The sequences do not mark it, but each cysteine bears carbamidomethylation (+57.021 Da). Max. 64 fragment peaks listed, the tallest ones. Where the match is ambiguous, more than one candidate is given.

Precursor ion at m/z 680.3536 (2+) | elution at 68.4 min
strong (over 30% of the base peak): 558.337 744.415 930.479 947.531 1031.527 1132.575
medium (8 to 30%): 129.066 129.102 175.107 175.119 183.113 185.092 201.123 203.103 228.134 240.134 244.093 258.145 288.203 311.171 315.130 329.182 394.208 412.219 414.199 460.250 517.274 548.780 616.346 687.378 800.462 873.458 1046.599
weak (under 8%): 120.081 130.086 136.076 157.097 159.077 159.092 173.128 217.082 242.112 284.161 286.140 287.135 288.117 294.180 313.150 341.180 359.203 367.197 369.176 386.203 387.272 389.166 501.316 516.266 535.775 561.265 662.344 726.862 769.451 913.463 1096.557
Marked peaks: 930.479 y8, 1031.527 y9, 744.415 y6, 1132.575 y10, 558.337 y5, 228.134 b3, 873.458 y7, 329.182 b4, 175.119 y1, 201.123 VT internal, 185.092 TT-H2O internal, 183.113 VT-H2O internal, 288.203 y2, 311.171 b4-H2O, 129.102 GV-CO internal, 203.103 TT internal, 412.219 b5-H2O, 240.134 GVT-H2O internal, 129.066 b2, 175.107 TT-CO internal, 258.145 GVT internal, 501.316 y4, 159.077 TG internal, 157.097 GV internal, 387.272 y3, 516.266 y9^2+, 159.092 W immonium, 389.166 TTGE internal, 173.128 VT-CO internal, 288.117 TGE internal
Rank 1: AGVTTGEWGNVLR (confidence 99%)
PTMs: none | Elemental formula: C59H94N18O19 | Precursor error: -1.2 ppm | Cleavages seen: 11 of 12 | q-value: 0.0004 | Observed mass: 1358.693 Da | Stretches of unproven order: A1-G2
Probably co-isolated: GADAVFIAVGTPSR (2+, m/z 680.86): 244.093 b3, 315.130 b4, 359.203 y3, 414.199 b5, 460.250 y4, 517.274 y5, 561.265 b6, 687.378 y7, 800.462 y8, 947.531 y9, 1046.599 y10

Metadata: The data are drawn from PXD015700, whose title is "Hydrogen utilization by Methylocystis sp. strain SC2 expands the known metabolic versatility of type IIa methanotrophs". The sample was sourced from Methylocystis hydrogenophila. Sample conditions: strain: SC2; material: cells. enzyme=trypsin. Data were collected on Q Exactive.